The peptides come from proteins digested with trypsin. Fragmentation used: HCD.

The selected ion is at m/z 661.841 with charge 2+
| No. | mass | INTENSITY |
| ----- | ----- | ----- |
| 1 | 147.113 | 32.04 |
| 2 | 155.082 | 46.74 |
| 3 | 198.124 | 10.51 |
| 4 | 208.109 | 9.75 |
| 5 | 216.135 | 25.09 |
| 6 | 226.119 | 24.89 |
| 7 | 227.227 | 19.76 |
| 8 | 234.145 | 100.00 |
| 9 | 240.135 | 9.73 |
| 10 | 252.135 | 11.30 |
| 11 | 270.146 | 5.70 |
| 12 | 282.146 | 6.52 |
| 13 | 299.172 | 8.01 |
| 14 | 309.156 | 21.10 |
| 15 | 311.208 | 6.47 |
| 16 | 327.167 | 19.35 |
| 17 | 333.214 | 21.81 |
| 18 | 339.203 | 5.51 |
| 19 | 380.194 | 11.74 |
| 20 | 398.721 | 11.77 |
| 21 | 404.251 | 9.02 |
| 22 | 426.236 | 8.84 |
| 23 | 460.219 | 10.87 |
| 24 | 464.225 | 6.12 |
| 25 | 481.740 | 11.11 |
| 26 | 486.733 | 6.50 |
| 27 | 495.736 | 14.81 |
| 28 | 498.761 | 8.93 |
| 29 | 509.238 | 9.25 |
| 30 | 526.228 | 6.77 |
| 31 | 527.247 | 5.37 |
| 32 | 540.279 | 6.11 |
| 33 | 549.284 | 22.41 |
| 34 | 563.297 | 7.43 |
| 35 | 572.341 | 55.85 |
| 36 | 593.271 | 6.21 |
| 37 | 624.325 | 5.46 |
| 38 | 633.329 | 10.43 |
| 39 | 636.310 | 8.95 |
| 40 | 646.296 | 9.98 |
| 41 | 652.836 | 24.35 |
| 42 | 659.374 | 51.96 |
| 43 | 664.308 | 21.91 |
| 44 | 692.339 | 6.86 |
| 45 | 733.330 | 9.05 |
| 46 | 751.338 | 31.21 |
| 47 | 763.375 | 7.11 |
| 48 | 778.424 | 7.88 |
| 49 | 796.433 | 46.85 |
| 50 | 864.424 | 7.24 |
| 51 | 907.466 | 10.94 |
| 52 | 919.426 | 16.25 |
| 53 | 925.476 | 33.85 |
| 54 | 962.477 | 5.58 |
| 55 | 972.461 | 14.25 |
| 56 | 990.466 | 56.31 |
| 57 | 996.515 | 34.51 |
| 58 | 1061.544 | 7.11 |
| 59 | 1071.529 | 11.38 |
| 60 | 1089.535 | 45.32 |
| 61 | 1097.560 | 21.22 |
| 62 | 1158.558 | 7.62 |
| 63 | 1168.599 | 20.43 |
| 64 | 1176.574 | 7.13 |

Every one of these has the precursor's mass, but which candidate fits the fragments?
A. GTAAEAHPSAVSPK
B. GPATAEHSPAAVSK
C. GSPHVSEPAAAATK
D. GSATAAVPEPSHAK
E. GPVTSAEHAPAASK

Choice B (GPATAEHSPAAVSK).

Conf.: confident, 99%
Interpreted peaks:
| m/z | ion |
|---|---|
| 147.113 | y1 |
| 234.145 | y2 |
| 333.214 | y3 |
| 404.251 | y4 |
| 572.341 | y6 |
| 659.374 | y7 |
| 796.433 | y8 |
| 398.721 | y8++ |
| 925.476 | y9 |
| 996.515 | y10 |
| 498.761 | y10++ |
| 1097.560 | y11 |
| 549.284 | y11++ |
| 1168.599 | y12 |
| 633.329 | y13++ |
| 155.082 | b2 |
| 226.119 | b3 |
| 327.167 | b4 |
| 527.247 | b6 |
| 664.308 | b7 |
| 751.338 | b8 |
| 919.426 | b10 |
| 460.219 | b10++ |
| 990.466 | b11 |
| 495.736 | b11++ |
| 1089.535 | b12 |
| 1176.574 | b13 |
| 216.135 | y2-H2O |
| 778.424 | y8-H2O |
| 907.466 | y9-H2O |
| 540.279 | y11-H2O++ |
| 624.325 | y13-H2O++ |
| 208.109 | b3-H2O |
| 309.156 | b4-H2O |
| 380.194 | b5-H2O |
| 509.238 | b6-H2O |
| 646.296 | b7-H2O |
| 733.330 | b8-H2O |
| 972.461 | b11-H2O |
| 486.733 | b11-H2O++ |
| 1071.529 | b12-H2O |
| 1158.558 | b13-H2O |
| 198.124 | a3 |
| 299.172 | a4 |
| 636.310 | a7 |
| 962.477 | a11 |
| 1061.544 | a12 |
| 652.836 | prec-H2O++ |
| 240.135 | PAA internal |
| 252.135 | PAT-H2O internal |
| 270.146 | PAT internal |
| 339.203 | PAAV internal |
| 426.236 | PAAVS internal |